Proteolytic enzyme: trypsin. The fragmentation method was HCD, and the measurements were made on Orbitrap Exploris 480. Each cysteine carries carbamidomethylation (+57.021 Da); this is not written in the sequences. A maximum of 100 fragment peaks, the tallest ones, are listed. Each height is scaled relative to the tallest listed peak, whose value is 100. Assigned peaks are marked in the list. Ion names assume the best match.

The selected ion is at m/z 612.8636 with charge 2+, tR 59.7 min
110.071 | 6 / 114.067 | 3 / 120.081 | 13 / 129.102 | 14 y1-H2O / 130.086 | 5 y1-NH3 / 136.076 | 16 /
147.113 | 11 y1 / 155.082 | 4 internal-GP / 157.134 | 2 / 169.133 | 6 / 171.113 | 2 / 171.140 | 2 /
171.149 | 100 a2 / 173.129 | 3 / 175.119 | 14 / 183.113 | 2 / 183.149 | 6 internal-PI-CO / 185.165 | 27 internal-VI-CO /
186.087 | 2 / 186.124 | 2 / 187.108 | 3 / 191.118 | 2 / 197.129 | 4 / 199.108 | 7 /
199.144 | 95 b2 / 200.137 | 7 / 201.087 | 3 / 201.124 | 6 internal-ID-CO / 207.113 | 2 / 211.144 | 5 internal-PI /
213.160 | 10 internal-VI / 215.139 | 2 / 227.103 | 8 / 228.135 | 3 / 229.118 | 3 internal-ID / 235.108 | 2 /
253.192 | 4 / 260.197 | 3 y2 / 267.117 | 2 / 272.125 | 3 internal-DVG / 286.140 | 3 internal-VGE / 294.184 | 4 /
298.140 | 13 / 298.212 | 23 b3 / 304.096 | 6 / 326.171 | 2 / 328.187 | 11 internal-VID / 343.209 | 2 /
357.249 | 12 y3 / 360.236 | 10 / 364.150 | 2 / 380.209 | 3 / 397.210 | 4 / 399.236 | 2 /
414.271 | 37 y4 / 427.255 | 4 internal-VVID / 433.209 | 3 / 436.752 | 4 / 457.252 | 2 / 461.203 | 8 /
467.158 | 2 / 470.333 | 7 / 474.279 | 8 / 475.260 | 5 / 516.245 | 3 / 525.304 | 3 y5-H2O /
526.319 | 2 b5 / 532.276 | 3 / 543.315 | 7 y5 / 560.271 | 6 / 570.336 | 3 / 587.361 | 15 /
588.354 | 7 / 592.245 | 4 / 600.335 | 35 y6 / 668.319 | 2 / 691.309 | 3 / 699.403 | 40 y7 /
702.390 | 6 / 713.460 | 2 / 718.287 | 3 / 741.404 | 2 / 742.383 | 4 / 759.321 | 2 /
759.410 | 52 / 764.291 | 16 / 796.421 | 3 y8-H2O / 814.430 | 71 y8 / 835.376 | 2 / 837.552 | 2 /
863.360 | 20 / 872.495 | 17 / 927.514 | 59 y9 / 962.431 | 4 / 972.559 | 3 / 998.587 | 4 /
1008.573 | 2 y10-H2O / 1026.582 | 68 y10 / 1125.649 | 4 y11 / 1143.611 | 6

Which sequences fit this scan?
VVVIDVGEGPIK
Est. probability: 99%
Probable second peptide in the scan: VPEAYMGDVIGDINGKR (3+, m/z 611.98): 175.119 [y1], 197.129 [b2], 326.171 [b3], 360.236 [y3], 397.210 [b4], 474.279 [y4], 560.271 [b5], 587.361 [y5], 691.309 [b6], 702.390 [y6], 759.410 [y7], 863.360 [b8], 872.495 [y8], 962.431 [b9], 1143.611 [y11]